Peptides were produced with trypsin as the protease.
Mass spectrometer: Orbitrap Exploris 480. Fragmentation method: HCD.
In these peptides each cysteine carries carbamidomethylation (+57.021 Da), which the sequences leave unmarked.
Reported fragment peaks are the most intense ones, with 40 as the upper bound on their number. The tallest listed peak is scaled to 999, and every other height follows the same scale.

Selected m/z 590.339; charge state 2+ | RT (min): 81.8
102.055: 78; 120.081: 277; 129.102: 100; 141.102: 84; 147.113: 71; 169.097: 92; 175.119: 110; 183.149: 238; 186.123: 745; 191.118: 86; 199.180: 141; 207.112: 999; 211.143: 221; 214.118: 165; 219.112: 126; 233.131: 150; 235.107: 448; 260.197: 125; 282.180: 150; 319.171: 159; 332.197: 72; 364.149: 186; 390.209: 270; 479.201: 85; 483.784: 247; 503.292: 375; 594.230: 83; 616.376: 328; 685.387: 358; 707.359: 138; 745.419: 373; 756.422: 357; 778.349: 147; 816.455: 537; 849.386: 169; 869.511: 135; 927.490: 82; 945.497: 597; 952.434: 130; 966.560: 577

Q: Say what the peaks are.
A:
147.113	y1
260.197	y2
685.387	y6
756.422	y7
869.511	y8
966.560	y9
483.784	y9^2
214.118	b2
129.102	y1-18
186.123	a2
282.180	int(PLA)

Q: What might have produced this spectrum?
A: NVPLAPNVDLK, probability 99%
Further peaks fit a co-eluting peptide: SFEAEILAGSR, charge 2, m/z 590.30; its peaks: y1 175.119, b2 235.107, y3 319.171, b3 364.149, y4 390.209, y5 503.292, y6 616.376, y7 745.419, y8 816.455, y9 945.497